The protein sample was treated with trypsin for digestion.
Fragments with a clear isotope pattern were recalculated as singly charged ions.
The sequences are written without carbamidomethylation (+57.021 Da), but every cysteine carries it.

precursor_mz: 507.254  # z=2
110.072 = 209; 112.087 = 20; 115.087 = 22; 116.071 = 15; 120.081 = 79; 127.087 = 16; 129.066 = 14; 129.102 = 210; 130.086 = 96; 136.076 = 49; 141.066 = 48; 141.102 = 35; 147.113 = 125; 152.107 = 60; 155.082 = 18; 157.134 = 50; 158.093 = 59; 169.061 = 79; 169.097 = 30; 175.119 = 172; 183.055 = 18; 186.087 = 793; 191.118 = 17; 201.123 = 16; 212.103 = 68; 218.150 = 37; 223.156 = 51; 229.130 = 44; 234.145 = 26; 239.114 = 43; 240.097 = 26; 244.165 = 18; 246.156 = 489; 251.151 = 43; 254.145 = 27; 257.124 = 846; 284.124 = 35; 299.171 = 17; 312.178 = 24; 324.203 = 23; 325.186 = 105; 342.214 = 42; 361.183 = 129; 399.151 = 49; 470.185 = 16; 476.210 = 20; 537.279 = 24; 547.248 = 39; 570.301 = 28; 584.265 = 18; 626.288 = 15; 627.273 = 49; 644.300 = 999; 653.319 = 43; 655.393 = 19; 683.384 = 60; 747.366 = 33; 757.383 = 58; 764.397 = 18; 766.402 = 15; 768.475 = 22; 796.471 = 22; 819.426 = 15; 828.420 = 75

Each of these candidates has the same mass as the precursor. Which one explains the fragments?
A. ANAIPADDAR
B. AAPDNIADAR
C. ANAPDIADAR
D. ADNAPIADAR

Answer: A, ANAIPADDAR.

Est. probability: 0.99
Fragment assignments:
- y6, 644.300
- b3, 257.124
- b2, 186.087
- y2, 246.156
- y1, 175.119
- y3, 361.183
- b2-NH3, 169.061
- y8, 828.420
- a2, 158.093
- y7, 757.383
- int(PADD), 399.151
- y6-NH3, 627.273
- a3, 229.130
- b3-H2O, 239.114
- y5, 547.248
- int(PAD), 284.124
- int(PA-CO), 141.102
- int(PA), 169.097
- b3-NH3, 240.097
- y4, 476.210
- R-NH3 immonium, 112.087
- int(NAI), 299.171
- int(PADDA), 470.185
- y6-H2O, 626.288